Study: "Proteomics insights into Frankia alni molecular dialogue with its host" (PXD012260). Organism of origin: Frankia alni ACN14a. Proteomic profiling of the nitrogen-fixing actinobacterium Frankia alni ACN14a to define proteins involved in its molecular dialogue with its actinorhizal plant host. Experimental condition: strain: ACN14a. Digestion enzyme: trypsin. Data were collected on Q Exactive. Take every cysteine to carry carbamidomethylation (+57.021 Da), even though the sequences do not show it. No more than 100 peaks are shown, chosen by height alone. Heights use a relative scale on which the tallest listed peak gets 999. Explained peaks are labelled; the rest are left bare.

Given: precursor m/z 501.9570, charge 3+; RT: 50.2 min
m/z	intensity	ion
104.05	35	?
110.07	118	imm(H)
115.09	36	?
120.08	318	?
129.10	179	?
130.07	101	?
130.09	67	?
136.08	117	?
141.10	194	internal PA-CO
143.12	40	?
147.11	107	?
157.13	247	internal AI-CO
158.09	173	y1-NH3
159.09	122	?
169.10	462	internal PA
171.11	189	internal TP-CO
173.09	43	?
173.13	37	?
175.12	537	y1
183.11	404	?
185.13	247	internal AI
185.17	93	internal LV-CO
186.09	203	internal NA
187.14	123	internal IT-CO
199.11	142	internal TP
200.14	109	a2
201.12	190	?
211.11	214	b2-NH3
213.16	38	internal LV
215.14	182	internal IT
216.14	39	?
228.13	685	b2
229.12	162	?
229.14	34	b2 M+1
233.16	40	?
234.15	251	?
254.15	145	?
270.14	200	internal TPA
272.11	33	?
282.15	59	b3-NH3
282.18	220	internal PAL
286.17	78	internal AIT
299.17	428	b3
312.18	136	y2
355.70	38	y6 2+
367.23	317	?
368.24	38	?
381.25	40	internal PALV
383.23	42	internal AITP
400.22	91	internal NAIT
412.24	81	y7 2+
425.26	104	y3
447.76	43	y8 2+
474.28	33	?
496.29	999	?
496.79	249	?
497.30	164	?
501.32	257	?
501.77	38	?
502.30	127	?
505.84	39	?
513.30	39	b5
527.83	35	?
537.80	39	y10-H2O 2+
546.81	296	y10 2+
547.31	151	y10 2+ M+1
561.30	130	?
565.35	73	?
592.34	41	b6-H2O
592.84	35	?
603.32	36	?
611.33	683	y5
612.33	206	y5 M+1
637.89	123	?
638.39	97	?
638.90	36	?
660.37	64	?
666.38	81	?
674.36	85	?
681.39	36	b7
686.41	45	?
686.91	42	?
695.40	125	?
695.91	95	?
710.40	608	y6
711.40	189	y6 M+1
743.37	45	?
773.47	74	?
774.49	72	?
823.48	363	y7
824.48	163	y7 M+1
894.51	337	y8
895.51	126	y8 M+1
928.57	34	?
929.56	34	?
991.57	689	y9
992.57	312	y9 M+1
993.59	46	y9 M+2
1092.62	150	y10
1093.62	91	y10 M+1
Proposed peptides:
* LNAITPALVDALHR (90%)
Calculated monoisotopic mass: 1502.8569 Da
Cleavages seen: 11 of 13
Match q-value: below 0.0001
Measured neutral mass: 1502.849 Da
Residues the ladder does not order: L1-N2, D10-A11